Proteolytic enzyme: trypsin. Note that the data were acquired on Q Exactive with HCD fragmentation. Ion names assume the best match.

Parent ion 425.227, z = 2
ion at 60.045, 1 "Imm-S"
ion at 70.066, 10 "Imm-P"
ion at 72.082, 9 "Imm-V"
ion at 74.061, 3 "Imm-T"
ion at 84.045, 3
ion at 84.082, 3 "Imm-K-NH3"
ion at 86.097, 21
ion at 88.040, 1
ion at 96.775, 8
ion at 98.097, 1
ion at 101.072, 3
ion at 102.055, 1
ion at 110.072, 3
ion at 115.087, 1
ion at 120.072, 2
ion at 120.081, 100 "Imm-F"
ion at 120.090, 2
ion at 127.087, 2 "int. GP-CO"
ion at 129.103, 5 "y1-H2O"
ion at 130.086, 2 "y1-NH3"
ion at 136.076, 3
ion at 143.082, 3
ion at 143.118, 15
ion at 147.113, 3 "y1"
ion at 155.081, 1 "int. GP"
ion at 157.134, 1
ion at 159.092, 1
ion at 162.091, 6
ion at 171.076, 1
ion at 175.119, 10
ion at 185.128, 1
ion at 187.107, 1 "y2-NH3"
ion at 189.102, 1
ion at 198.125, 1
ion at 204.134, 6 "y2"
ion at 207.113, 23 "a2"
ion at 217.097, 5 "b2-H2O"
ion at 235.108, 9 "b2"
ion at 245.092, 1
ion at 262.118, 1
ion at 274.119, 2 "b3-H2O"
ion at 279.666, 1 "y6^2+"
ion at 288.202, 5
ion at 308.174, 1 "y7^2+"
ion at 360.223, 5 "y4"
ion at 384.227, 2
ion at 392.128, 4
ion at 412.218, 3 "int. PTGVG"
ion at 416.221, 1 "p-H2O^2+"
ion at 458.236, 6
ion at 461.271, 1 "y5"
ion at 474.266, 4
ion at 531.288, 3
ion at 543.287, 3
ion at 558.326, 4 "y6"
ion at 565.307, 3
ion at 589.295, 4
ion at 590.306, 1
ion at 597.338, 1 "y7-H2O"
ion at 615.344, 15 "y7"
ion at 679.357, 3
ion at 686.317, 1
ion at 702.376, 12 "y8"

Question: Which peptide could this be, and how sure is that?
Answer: {"FSGPTGVGK": "99%"}

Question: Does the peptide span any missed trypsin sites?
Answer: No missed cleavages.

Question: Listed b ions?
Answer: b2.